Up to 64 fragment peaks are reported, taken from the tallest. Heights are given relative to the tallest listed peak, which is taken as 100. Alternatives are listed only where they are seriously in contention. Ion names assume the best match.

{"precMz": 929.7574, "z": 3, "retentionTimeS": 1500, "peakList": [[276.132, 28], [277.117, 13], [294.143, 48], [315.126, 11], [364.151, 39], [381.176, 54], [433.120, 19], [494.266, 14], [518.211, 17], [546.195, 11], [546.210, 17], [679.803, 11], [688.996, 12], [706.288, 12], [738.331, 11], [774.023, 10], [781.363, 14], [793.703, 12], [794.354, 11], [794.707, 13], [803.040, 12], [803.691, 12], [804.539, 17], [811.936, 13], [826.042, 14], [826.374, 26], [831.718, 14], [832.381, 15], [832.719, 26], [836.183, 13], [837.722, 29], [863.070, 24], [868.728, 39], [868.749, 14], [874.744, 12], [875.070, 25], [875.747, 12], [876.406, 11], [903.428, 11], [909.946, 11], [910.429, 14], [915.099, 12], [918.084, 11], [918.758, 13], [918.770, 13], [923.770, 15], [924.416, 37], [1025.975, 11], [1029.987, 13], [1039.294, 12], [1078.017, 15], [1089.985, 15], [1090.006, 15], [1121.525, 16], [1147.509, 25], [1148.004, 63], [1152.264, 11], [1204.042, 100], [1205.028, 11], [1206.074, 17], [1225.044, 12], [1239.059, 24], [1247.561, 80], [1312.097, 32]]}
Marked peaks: 294.14 y2 +QF, 381.18 y3 +S, 494.27 y4 +L, 738.33 y6 +ED, 1078.02 y18++, 1121.53 y19++ +S, 433.12 b4, 546.21 b5 +L, 910.43 b16++, 1089.99 b19++ +TEE, 1147.51 b20++ +D, 1204.04 b21++ +L, 1247.56 b22++ +S, 276.13 y2-H2O, 277.12 y2-NH3, 364.15 y3-NH3, 1239.06 b22-NH3++, 518.21 a5, 923.77 precursor-H2O+++, 1148.00 b20++ M+1
Proposed sequence: SDDDLSVQQKSTQQMKTEEDLSQF (confidence 90%)
Calculated mass: 2786.2552 Da
Precursor mass error: -1.7 ppm
Matched intensity: 48%
Neutral mass: 2786.250 Da

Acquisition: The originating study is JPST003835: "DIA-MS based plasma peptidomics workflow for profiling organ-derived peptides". The sample under study is from Mus musculus. Recorded for this sample: material: muscle; extract: endogenous peptide extract. The samples were not digested with a protease. Spectra from timsTOF HT.